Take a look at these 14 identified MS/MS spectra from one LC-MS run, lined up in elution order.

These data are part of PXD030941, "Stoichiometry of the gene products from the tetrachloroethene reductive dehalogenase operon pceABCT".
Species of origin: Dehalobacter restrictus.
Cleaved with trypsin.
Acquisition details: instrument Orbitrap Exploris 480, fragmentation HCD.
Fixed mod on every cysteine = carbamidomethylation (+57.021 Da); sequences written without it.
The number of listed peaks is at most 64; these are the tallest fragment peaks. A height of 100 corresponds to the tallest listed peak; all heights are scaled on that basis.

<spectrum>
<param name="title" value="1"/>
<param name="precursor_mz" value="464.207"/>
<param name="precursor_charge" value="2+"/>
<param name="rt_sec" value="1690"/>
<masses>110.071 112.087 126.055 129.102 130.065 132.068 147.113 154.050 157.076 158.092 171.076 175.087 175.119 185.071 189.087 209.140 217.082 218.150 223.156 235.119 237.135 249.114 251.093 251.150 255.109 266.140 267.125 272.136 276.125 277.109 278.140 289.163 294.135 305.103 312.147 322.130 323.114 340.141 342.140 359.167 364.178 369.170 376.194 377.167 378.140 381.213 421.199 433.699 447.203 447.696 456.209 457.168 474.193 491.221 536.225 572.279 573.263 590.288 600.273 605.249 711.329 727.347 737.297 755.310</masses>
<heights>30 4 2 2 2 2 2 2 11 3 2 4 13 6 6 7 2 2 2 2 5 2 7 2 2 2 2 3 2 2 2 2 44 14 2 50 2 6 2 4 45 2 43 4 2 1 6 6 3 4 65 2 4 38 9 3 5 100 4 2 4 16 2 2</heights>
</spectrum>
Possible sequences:
  SEDNTYAK - 90%
Fragment annotation:
ion	m/z
y1	147.113
y2	218.150
y3	381.213
y6	711.329
b2	217.082
y1-H2O	129.102
a2	189.087

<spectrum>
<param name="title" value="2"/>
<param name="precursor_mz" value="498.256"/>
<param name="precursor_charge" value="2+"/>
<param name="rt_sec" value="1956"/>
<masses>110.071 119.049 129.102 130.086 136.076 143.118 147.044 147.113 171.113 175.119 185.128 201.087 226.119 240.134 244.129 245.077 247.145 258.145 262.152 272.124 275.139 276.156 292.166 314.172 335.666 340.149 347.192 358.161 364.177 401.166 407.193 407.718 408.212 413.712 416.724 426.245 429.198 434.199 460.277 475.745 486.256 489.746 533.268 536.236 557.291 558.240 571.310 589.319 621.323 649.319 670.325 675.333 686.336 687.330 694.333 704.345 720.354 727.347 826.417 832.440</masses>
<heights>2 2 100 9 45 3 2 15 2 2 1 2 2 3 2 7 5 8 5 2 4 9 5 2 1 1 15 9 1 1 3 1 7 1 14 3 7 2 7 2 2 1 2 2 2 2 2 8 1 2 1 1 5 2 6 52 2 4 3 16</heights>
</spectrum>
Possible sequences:
  YKDEIAEK - 99%
Fragment annotation:
ion	m/z
y1	147.113
y2	276.156
y3	347.192
y4	460.277
y5	589.319
y6	704.345
y7	832.440
y7++	416.724
b2	292.166
b3	407.193
b4	536.236
b5	649.319
b6	720.354
y1-H2O	129.102
y1-NH3	130.086
y2-H2O	258.145
y5-H2O	571.310
y6-H2O	686.336
y7-H2O++	407.718
y7-NH3++	408.212
b2-NH3	275.139
a5	621.323
precursor-NH3++	489.746
internal IA	185.128
internal AE	201.087
internal KD	244.129
internal DE	245.077
internal EIA	314.172
internal DEI-H2O	340.149
internal DEI	358.161
internal DEIA	429.198
internal KDEI	486.256
immonium Y	136.076
Likely co-fragmented peptide: AVVGHVGDSR (2+, m/z 498.76): b2 171.113, y1 175.119, y2 262.152, y4 434.199, y5 533.268, y6 670.325, y7 727.347, y8 826.417

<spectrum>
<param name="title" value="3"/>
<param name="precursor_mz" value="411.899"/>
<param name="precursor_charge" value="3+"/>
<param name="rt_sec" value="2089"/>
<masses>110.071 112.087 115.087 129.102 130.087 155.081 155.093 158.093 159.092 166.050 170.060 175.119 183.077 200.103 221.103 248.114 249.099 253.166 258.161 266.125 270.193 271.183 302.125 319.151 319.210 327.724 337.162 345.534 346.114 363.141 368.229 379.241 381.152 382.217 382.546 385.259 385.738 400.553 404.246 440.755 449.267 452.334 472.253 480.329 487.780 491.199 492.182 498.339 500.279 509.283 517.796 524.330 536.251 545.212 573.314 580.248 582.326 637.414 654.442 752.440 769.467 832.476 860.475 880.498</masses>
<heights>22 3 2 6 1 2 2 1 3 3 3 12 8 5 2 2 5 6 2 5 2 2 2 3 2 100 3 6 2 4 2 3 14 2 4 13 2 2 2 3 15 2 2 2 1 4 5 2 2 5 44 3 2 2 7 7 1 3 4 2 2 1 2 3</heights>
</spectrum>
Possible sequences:
  AQHQDIRPLR - 99%
Fragment annotation:
ion	m/z
y1	175.119
y3	385.259
y4++	271.183
y5	654.442
y5++	327.724
y6	769.467
y7++	449.267
y8++	517.796
y8+++	345.534
b2	200.103
b3	337.162
b5	580.248
y1-NH3	158.093
y2-H2O	270.193
y3-NH3	368.229
y4-NH3	524.330
y5-NH3	637.414
y5-NH3++	319.210
y6-NH3	752.440
y7-NH3	880.498
y7-NH3++	440.755
y8-NH3++	509.283
y9-NH3++	573.314
b2-NH3	183.077
b3-H2O	319.151
internal QH	266.125
internal HQD	381.152
internal IRPL	480.329
immonium H	110.071
immonium R-NH3	112.087

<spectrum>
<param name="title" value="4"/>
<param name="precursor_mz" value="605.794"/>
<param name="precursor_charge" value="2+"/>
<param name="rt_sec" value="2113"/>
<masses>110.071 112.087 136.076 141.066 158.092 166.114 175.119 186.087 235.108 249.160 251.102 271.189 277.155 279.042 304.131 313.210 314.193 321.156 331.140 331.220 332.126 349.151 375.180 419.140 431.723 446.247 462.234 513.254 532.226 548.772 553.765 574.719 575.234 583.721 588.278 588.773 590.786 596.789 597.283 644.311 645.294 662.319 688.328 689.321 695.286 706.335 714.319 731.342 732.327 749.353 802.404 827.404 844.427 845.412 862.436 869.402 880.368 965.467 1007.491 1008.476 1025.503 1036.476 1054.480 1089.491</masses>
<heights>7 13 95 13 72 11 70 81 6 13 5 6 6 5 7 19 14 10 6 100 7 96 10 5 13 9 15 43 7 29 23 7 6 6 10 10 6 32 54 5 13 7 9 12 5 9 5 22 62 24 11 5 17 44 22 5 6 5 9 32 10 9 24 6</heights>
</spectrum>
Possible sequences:
  NAYLSSEDRR - 99%
Fragment annotation:
ion	m/z
y1	175.119
y2	331.220
y3	446.247
y5	662.319
y6	749.353
y6++	375.180
y7	862.436
y7++	431.723
y8	1025.503
y8++	513.254
y9++	548.772
b2	186.087
b3	349.151
b4	462.234
b8	880.368
b9	1036.476
y2-H2O	313.210
y2-NH3	314.193
y5-H2O	644.311
y5-NH3	645.294
y6-H2O	731.342
y6-NH3	732.327
y7-H2O	844.427
y7-NH3	845.412
y8-H2O	1007.491
y8-NH3	1008.476
b3-H2O	331.140
b3-NH3	332.126
a2	158.092
a3	321.156
precursor-H2O++	596.789
precursor-NH3++	597.283
internal AY	235.108
internal YL-CO	249.160
internal YL	277.155
internal SSED	419.140
immonium R-NH3	112.087
immonium Y	136.076

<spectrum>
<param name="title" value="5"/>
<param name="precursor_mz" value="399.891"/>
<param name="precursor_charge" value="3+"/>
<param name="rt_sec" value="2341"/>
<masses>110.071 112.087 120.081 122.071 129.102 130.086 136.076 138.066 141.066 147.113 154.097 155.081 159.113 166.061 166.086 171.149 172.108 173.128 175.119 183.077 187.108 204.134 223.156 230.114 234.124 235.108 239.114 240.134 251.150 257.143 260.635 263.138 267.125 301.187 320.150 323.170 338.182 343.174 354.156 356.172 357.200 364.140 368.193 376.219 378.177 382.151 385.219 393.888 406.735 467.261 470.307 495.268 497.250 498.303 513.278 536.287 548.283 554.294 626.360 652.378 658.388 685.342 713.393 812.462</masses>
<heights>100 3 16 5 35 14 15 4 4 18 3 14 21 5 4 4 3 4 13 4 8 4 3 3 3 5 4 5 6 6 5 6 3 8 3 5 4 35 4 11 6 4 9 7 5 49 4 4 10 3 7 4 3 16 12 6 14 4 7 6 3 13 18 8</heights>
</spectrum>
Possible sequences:
  QASVVSIHTQK - 99%
Fragment annotation:
ion	m/z
y1	147.113
y3	376.219
y4	513.278
y4++	257.143
y5	626.360
y6	713.393
y6++	357.200
y7	812.462
y7++	406.735
y1-H2O	129.102
y1-NH3	130.086
y4-H2O	495.268
b2-NH3	183.077
b4-H2O	368.193
b5-H2O	467.261
b6-H2O	554.294
a2	172.108
precursor-H2O+++	393.888
internal SIH	338.182
immonium H	110.071
Likely co-fragmented peptide: RDILPGK (2+, m/z 399.75): y2 204.134, y3 301.187, b3 385.219, b4 498.303, b6 652.378

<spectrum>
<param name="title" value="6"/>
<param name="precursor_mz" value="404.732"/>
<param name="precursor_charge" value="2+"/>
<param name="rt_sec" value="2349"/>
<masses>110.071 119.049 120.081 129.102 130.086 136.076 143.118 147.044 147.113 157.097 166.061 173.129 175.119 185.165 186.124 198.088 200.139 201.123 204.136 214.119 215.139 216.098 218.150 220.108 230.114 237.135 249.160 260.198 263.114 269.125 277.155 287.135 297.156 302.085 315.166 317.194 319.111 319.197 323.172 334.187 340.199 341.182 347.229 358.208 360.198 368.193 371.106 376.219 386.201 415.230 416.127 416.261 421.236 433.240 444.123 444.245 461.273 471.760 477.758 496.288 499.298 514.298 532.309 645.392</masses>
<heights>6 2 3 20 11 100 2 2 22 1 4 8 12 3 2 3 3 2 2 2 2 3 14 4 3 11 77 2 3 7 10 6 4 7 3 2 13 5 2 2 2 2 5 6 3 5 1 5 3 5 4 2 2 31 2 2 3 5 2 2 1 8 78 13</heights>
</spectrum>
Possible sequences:
  YIVGGTAK - 99%
Fragment annotation:
ion	m/z
y1	147.113
y2	218.150
y3	319.197
y6	532.309
y7	645.392
b2	277.155
b3	376.219
b4	433.240
y1-H2O	129.102
y1-NH3	130.086
y2-H2O	200.139
y2-NH3	201.123
y6-H2O	514.298
b3-H2O	358.208
b4-H2O	415.230
a2	249.160
internal VG	157.097
internal GGT-H2O	198.088
internal VGG	214.119
internal GGT	216.098
internal GTA	230.114
internal GGTA	287.135
internal VGGT	315.166
immonium Y	136.076

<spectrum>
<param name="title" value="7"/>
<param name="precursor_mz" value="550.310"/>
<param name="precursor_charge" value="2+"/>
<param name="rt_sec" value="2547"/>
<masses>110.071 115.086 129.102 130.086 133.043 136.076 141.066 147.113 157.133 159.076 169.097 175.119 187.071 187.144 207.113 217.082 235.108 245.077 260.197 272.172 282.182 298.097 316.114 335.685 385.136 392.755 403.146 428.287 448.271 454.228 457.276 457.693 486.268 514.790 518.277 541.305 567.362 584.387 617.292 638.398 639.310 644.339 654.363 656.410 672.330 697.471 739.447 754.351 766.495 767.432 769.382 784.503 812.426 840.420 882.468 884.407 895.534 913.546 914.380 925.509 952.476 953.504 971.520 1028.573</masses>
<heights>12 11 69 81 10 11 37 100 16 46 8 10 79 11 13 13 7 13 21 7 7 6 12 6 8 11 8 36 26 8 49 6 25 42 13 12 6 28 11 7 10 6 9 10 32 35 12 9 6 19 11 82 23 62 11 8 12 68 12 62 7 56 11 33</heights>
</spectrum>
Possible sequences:
  ADESLRPALK - 99%
Fragment annotation:
ion	m/z
y1	147.113
y2	260.197
y4	428.287
y5	584.387
y6	697.471
y7	784.503
y7++	392.755
y8	913.546
y8++	457.276
y9	1028.573
y9++	514.790
b2	187.071
b3	316.114
b4	403.146
b6	672.330
b7	769.382
b8	840.420
b9	953.504
y1-H2O	129.102
y1-NH3	130.086
y5-NH3	567.362
y7-H2O	766.495
y8-H2O	895.534
y8-H2O++	448.271
b4-H2O	385.136
a2	159.076
a6	644.339
a8	812.426
a9	925.509
precursor-H2O++	541.305
internal PA	169.097
internal ES	217.082
internal DE	245.077
internal PAL	282.182
internal ESLR	486.268

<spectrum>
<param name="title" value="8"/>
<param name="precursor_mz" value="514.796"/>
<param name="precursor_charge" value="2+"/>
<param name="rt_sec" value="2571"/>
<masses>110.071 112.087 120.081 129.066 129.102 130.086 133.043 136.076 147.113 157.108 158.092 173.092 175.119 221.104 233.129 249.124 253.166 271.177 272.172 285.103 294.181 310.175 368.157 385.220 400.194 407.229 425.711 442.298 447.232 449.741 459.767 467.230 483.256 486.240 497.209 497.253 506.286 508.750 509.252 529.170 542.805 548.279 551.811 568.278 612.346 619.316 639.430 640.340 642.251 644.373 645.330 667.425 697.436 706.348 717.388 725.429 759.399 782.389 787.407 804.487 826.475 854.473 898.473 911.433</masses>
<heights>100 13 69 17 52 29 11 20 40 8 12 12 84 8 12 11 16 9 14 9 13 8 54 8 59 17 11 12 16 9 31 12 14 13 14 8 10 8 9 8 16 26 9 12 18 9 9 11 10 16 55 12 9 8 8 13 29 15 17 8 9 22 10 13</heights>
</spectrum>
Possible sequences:
  LRDNLIER - 98%
Fragment annotation:
ion	m/z
y1	175.119
y5	644.373
y6	759.399
b3	385.220
b5	612.346
b6	725.429
b7	854.473
y1-H2O	157.108
y1-NH3	158.092
y7-NH3	898.473
y7-NH3++	449.741
b2-NH3	253.166
a6	697.436
a7	826.475
precursor-NH3++	506.286
immonium R-NH3	112.087
Likely co-fragmented peptide: RVLGQLHGGPSSCSATGTNR (4+, m/z 514.51): y4 447.232, y5 548.279, y6 619.316, b6 667.425, y7 706.348, b7 804.487

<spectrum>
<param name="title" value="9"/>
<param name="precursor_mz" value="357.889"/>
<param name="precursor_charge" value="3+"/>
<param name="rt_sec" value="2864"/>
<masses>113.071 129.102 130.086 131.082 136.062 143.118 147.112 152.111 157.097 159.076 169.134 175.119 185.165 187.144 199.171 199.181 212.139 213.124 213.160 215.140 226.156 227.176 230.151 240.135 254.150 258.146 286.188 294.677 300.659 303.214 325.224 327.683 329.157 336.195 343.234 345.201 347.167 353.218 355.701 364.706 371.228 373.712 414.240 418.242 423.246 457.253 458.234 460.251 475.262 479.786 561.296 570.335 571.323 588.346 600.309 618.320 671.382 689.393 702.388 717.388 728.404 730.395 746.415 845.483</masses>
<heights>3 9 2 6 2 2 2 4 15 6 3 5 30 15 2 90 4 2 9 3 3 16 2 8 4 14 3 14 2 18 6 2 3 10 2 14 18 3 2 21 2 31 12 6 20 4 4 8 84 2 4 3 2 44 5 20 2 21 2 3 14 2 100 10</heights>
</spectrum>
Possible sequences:
  LIVGTLGDRK - 99%
Fragment annotation:
ion	m/z
y1	147.112
y2	303.214
y2++	152.111
y3	418.242
y4	475.262
y5	588.346
y5++	294.677
y6	689.393
y6++	345.201
y7	746.415
y7++	373.712
y8	845.483
y8++	423.246
y9++	479.786
b2	227.176
y1-H2O	129.102
y1-NH3	130.086
y2-NH3	286.188
y4-H2O	457.253
y4-NH3	458.234
y5-H2O	570.335
y5-NH3	571.323
y6-H2O	671.382
y6-H2O++	336.195
y7-H2O	728.404
y7-H2O++	364.706
y8-H2O++	414.240
a2	199.181
internal GT-CO	131.082
internal VG	157.097
internal GT	159.076
internal IV-CO	185.165
internal TL-CO	187.144
internal IV	213.160
internal TL	215.140
internal VGT-H2O	240.135
internal VGT	258.146
internal GDR	329.157
internal IVGT	371.228

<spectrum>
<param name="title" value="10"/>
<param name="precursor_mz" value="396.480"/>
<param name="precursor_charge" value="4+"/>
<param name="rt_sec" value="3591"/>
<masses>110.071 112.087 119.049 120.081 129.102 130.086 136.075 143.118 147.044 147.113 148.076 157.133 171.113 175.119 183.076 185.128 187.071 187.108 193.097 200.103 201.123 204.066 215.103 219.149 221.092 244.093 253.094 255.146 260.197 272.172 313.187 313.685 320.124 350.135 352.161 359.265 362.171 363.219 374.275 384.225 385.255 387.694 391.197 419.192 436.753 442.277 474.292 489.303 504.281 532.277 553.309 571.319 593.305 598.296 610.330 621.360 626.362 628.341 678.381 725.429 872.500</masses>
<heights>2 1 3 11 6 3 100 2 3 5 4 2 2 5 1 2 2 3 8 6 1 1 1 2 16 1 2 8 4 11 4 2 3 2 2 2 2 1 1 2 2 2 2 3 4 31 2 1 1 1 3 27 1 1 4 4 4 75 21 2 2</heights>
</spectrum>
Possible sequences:
  AQLALDVFVHDVKK - 90%
Fragment annotation:
ion	m/z
y1	147.113
y3	374.275
y4	489.303
y5	626.362
y5++	313.685
y6	725.429
y6++	363.219
y7	872.500
y7++	436.753
b2	200.103
b3	313.187
b4	384.225
y1-H2O	129.102
y1-NH3	130.086
b2-NH3	183.076
immonium H	110.071
immonium F	120.081

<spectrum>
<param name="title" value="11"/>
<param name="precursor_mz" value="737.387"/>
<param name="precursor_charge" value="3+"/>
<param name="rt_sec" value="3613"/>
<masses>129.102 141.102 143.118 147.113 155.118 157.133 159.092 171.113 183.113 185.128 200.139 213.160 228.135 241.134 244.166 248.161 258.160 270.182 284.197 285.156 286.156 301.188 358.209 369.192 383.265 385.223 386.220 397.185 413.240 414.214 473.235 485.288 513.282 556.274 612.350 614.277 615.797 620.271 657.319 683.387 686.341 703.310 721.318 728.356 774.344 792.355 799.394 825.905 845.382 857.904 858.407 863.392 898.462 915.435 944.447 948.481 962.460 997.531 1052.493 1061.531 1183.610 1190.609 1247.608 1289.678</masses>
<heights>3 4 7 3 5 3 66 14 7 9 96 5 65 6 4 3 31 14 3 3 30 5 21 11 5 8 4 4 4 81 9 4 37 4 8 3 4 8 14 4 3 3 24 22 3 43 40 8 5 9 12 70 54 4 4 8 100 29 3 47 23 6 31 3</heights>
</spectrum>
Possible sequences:
  AVVLIPTM(+15.99)GFLHEGHQSMVK - 90%
Fragment annotation:
ion	m/z
y1	147.113
y8	915.435
y9	1052.493
y15++	857.904
b2	171.113
b3	270.182
b4	383.265
y1-H2O	129.102
y15-CH4SO++	825.905
a2	143.118
y15++ isotope	858.407
Likely co-fragmented peptide: IAVELCQEGLITK (2+, m/z 737.40): b2 185.128, y2 248.161, b3 284.197, b4 413.240, y8 948.481, y10 1190.609, y11 1289.678

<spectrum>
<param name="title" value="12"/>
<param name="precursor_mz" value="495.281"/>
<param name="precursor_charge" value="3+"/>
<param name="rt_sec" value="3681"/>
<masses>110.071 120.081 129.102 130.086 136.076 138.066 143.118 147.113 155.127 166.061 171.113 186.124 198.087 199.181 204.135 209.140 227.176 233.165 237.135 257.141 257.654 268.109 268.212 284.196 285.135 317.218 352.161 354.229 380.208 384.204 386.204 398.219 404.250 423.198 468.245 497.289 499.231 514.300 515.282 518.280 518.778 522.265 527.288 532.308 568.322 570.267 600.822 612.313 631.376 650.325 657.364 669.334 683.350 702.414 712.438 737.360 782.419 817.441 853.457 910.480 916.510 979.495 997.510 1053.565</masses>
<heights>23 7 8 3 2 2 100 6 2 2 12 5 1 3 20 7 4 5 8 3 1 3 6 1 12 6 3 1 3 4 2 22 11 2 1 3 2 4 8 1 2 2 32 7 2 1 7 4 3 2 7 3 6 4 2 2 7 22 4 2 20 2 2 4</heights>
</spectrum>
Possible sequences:
  GILFHVDAVQSLGK - 99%
Fragment annotation:
ion	m/z
y1	147.113
y2	204.135
y3	317.218
y4	404.250
y5	532.308
y6	631.376
y7	702.414
y8	817.441
y9	916.510
y10	1053.565
y10++	527.288
y11++	600.822
y12++	657.364
b2	171.113
b3	284.196
b5	568.322
b7	782.419
b8	853.457
y1-H2O	129.102
y1-NH3	130.086
y2-H2O	186.124
y5-H2O	514.300
y5-NH3	515.282
y5-H2O++	257.654
y10-H2O++	518.280
y10-NH3++	518.778
a2	143.118
internal IL-CO	199.181
internal HV-CO	209.140
internal IL	227.176
internal HV	237.135
internal FH-CO	257.141
internal FH	285.135
internal HVD	352.161
internal FHV	384.204
internal AVQS	386.204
internal LFH	398.219
internal HVDA	423.198
internal LFHV	497.289
internal FHVD	499.231
immonium H	110.071
immonium F	120.081

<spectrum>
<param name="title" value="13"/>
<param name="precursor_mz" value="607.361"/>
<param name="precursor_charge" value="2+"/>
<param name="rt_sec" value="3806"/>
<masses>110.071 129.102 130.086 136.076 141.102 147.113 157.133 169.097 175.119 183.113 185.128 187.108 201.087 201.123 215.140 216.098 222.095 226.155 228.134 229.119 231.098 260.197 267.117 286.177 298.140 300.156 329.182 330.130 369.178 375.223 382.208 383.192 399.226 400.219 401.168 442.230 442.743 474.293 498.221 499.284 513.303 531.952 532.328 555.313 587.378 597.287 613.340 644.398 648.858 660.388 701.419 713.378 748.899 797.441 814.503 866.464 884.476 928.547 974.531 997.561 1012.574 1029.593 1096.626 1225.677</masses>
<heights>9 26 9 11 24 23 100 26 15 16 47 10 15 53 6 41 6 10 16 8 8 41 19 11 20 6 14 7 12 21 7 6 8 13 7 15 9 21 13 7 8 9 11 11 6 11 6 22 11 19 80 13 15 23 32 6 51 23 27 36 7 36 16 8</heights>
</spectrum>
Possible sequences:
  AITNLGGIVDIK - 99%
Fragment annotation:
ion	m/z
y1	147.113
y2	260.197
y3	375.223
y4	474.293
y5	587.378
y6	644.398
y7	701.419
y8	814.503
y9	928.547
y10	1029.593
b2	185.128
b3	286.177
b4	400.219
b5	513.303
y1-H2O	129.102
y1-NH3	130.086
y10-NH3	1012.574
b4-H2O	382.208
b4-NH3	383.192
a2	157.133
internal DI-CO	201.123
internal IT	215.140
internal TN	216.098
internal NL	228.134
internal DI	229.119
internal ITN	329.182

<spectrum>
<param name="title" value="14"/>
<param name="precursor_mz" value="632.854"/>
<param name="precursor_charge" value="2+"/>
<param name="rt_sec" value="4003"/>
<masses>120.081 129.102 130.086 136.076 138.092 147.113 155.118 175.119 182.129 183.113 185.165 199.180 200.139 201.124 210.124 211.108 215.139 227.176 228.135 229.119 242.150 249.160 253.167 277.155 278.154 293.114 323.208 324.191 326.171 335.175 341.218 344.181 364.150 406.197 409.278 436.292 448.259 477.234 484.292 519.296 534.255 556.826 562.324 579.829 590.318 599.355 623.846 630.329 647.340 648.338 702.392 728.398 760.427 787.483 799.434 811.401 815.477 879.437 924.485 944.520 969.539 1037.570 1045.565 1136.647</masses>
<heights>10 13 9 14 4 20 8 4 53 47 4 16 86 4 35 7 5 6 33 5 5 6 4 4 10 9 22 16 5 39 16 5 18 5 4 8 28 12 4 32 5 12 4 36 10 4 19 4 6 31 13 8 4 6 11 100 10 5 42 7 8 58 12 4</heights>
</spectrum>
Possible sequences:
  QVLIYEALGMK - 99%
Fragment annotation:
ion	m/z
y1	147.113
y2	278.154
y3	335.175
y4	448.259
y5	519.296
y6	648.338
y7	811.401
y8	924.485
y9	1037.570
y10	1136.647
b2	228.135
b3	341.218
y1-H2O	129.102
y1-NH3	130.086
y6-H2O	630.329
b2-H2O	210.124
b2-NH3	211.108
b3-H2O	323.208
b3-NH3	324.191
b4-H2O	436.292
b5-H2O	599.355
b6-H2O	728.398
b7-H2O	799.434
b9-H2O	969.539
a2	200.139
precursor-H2O++	623.846
internal LI-CO	199.180
internal LI	227.176
internal ALG	242.150
internal IY-CO	249.160
internal IY	277.155
internal YE	293.114
internal YEA	364.150
internal IYE	406.197
internal IYEA	477.234
immonium Y	136.076